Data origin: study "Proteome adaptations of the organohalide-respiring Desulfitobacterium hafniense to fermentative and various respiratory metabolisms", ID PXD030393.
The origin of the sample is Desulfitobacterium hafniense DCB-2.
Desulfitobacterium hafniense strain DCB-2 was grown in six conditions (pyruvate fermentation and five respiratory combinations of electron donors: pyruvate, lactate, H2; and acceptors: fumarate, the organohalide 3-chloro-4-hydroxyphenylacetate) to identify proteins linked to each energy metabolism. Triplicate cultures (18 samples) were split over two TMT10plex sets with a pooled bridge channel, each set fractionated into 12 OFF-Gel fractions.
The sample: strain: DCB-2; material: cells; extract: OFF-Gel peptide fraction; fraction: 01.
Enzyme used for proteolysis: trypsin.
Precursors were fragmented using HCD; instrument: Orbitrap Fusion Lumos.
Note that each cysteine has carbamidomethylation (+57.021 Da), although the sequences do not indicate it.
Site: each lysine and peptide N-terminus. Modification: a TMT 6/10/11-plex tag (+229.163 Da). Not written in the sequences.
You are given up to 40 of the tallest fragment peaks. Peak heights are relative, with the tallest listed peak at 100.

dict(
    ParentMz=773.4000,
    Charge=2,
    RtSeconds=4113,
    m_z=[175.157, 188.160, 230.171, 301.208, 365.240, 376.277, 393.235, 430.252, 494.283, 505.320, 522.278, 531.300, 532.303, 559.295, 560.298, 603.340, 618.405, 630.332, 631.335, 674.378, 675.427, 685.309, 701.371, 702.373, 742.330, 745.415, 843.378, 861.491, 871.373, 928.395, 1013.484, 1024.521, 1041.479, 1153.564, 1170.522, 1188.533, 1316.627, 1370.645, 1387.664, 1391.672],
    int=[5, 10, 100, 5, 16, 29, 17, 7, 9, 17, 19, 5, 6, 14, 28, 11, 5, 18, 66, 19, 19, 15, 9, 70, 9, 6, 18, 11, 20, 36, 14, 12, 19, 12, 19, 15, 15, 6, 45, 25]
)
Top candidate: YEM(diox)GEGIEK
Confidence: 0.90
PTMs: dioxidation on M3
Precursor error: +3.6 ppm
Share of listed intensity explained: 52%
From protein: Elongation factor Ts (tsf, B8FRG4)
Neutral mass: 1544.785 Da
Stretches of unproven order: none
Peak annotations:
  376.28 y1+
  505.32 y2+
  618.41 y3+
  675.43 y4+
  861.49 y6+
  1024.52 y7+
  1153.56 y8+
  393.24 b1+
  522.28 b2+
  685.31 b3+
  742.33 b4+
  871.37 b5+
  928.40 b6+
  1041.48 b7+
  1170.52 b8+
  365.24 a1+
  494.28 a2+
  843.38 a5+
  1013.48 a7+
  230.17 whole tag